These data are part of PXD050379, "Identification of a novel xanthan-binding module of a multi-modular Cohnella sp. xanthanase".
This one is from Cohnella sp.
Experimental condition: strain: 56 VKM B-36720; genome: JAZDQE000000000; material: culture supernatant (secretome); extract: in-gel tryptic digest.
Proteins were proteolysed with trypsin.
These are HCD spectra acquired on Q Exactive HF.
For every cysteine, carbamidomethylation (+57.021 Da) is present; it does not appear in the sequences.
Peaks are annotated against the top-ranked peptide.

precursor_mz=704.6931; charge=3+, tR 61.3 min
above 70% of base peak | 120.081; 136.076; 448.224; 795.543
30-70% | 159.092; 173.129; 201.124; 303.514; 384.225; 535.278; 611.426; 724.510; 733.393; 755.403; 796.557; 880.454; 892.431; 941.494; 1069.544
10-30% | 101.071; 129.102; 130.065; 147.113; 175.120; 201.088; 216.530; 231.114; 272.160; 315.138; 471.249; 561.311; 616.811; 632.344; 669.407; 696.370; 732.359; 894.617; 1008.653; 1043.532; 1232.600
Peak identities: 101.071 a2; 120.081 imm(F); 129.102 y1-18; 136.076 imm(Y); 147.113 y1; 159.092 imm(W); 384.225 y4-64; 448.224 y4; 471.249 b8^2; 535.278 b9^2; 561.311 y5; 616.811 b10^2; 632.344 y6; 732.359 b12-17^2; 733.393 y7; 755.403 b7; 880.454 y8; 941.494 b8; 1043.532 y9; 1069.544 b9; 1232.600 b10
Putative IDs:
1. AGLDREIWQYFTALPGM[Oxidation]K (98%)
Modifications: oxidation on M17
Calculated monoisotopic mass: 2111.0510 Da
Cleavages seen: 9 of 17
Residues whose order the peaks leave open: A1-I7, P15-M17